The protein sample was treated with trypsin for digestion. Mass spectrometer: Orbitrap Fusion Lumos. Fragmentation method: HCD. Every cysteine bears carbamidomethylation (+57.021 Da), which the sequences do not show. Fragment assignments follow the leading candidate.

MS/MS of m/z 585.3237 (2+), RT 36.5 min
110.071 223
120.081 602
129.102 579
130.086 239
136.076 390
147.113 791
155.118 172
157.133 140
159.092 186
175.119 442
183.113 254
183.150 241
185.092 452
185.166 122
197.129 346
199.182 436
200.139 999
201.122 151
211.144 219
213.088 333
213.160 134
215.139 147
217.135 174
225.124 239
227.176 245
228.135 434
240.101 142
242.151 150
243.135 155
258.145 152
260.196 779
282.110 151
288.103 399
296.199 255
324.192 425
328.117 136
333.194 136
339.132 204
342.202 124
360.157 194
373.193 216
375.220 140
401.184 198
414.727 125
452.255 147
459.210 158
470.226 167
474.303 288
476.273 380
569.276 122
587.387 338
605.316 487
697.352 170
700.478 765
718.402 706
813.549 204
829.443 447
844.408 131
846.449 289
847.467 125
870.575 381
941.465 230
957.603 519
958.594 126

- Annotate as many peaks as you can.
  147.113: y1 +K
260.196: y2 +L
375.220: y3 +D
476.273: y4 +T
605.316: y5 +E
718.402: y6 +L
846.449: y7 +Q
225.124: b2 +(pyro)-QL
324.192: b3 +V
452.255: b4 +Q
129.102: y1-H2O
130.086: y1-NH3
829.443: y7-NH3
414.727: y7-H2O(2+)
197.129: a2
296.199: a3
459.210: int LETD

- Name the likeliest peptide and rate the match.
  (pyro)-QLVQLETDLK
Posterior probability: 0.99
Competing matches: none found
Likely also present: DPSGLLISVIR (2+), giving y1 175.119, b2 213.088, b5 470.226, y4 474.303, y5 587.387, y8 870.575